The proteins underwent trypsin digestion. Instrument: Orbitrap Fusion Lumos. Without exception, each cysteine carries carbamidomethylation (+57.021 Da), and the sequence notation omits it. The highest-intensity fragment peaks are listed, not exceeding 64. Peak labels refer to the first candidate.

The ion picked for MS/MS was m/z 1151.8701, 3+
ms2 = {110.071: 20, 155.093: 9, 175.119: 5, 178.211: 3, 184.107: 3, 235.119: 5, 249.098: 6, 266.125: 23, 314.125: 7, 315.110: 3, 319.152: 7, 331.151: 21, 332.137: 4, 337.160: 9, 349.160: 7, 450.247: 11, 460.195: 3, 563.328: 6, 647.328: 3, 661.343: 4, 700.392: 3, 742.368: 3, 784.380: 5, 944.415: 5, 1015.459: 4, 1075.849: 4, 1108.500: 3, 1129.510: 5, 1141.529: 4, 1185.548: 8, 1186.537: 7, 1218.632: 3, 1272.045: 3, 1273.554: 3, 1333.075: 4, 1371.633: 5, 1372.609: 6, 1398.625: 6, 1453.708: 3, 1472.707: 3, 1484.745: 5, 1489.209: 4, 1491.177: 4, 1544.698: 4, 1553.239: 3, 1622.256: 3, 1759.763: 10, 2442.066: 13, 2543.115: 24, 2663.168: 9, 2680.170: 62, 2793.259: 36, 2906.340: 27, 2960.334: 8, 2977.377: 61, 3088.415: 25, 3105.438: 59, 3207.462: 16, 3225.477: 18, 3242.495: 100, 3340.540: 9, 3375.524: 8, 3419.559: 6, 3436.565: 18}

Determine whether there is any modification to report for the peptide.
No.

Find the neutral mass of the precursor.
Take the m/z, subtract 1.00728, multiply what remains by 3, and you get 3452.588 Da.

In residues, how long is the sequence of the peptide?
The peptide is 30 residues long.

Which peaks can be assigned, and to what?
{"y1": 175.119, "y5": 647.328, "y6": 784.380, "y7": 944.415, "y8": 1015.459, "y12": 1371.633, "y15": 1759.763, "y21": 2442.066, "y22": 2543.115, "y23": 2680.170, "y24": 2793.259, "y25": 2906.340, "y26": 2977.377, "y27": 3105.438, "y28": 3242.495, "b3": 349.160, "b6": 661.343, "y23-NH3": 2663.168, "y26-NH3": 2960.334, "y27-NH3": 3088.415, "y27-NH3^2": 1544.698, "y28-NH3": 3225.477, "b3-H2O": 331.151, "b3-NH3": 332.137, "b4-NH3": 460.195, "a2": 184.107, "PH internal": 235.119, "HQ internal": 266.125, "HQA internal": 337.160, "HQAL internal": 450.247, "immonium H": 110.071}

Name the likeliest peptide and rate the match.
NPHQALLHTANRPEDECVGEGLACHQLCAR (very strong, 99%)

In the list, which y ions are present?
y1, y5, y6, y7, y8, y12, y15, y21, y22, y23, y24, y25, y26, y27 and y28.